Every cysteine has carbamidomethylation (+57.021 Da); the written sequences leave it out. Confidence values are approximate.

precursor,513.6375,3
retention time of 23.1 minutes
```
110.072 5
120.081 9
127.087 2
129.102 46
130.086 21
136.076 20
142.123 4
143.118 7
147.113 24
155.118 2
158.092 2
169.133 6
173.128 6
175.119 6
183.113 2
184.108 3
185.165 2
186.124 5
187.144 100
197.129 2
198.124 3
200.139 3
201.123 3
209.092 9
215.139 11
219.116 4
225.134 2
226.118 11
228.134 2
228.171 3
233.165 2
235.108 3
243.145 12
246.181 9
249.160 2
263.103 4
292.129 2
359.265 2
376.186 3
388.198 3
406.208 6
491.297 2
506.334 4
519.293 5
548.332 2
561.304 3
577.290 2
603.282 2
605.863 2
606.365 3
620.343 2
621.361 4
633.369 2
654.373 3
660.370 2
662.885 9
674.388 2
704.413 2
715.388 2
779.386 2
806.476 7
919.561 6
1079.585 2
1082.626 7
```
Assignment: TINKYLGKDFIVK (confidence 99%)
Mods: none; Share of listed intensity explained: 75%; Bond coverage: 10 of 12; Organism: Aliivibrio salmonicida; Measured neutral mass: 1537.891 Da; Residues whose order the peaks leave open: T1-I2, G7-K8
What each peak is: 120.081 (imm. F) | 129.102 (y1-H2O) | 130.086 (y1-NH3) | 136.076 (imm. Y) | 147.113 (y1) | 186.124 (internal-GK) | 187.144 (a2) | 197.129 (b2-H2O) | 200.139 (internal-IN-CO) | 215.139 (b2) | 228.134 (internal-IN) | 228.171 (y2-H2O) | 235.108 (internal-DF-CO) | 243.145 (internal-NK) | 246.181 (y2) | 263.103 (internal-DF) | 359.265 (y3) | 376.186 (internal-DFI) | 406.208 (internal-NKY) | 506.334 (y4) | 519.293 (internal-INKY) | 605.863 (y10++) | 606.365 (y10++ M+1) | 620.343 (b5) | 621.361 (y5) | 654.373 (y11-NH3++) | 662.885 (y11++) | 806.476 (y7) | 919.561 (y8) | 1082.626 (y9)

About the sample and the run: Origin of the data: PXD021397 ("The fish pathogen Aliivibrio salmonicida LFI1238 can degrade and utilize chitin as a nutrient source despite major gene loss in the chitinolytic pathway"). Species of origin: Aliivibrio salmonicida LFI1238. Recorded for this sample: strain: LFI1238; medium: minimal medium with 1% beta-chitin as sole carbon source; time: mid-exponential phase. Enzyme used for proteolysis: trypsin. Fragment spectra were generated by HCD and measured on Q Exactive.